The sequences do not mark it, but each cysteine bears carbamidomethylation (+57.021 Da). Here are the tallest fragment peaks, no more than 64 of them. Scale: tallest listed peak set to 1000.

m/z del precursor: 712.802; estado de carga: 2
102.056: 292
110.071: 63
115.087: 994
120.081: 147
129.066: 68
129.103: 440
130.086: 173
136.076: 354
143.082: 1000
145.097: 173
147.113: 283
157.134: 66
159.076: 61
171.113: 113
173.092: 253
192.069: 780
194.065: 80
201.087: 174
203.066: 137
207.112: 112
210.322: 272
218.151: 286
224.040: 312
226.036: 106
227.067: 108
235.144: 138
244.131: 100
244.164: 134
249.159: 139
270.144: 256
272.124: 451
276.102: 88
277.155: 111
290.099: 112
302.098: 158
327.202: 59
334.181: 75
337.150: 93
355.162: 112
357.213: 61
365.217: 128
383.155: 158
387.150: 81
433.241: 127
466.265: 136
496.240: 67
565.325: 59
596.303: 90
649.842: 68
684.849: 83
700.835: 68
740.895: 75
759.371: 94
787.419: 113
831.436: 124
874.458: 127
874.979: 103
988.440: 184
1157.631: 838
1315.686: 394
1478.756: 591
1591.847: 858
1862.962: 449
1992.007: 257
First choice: SDSFNDYYSQAK
Estimated probability: 90%
Lower-ranked matches: none close
Modified residues: none | Theoretical neutral mass: 1423.5892 Da | Bond coverage: 8 of 11 | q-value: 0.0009 | From protein: Catalase-2 (katE, P42234) | Protein positions: 446-457 | Organism: Bacillus subtilis | Neutral mass: 1423.589 Da | Stretches of unproven order: S1-D2, N5-D6, S9-Q10
Ions assigned: 147.113 [y1]; 218.151 [y2]; 433.241 [y4]; 596.303 [y5]; 759.371 [y6]; 988.440 [y8]; 203.066 [b2]; 290.099 [b3]; 129.103 [y1-H2O]; 130.086 [y1-NH3]; 120.081 [immonium F]; 136.076 [immonium Y]

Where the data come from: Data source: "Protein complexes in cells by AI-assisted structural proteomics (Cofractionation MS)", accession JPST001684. Sample species: Bacillus subtilis subsp. subtilis str. 168. For digestion, trypsin was used. MS instrument: Q Exactive.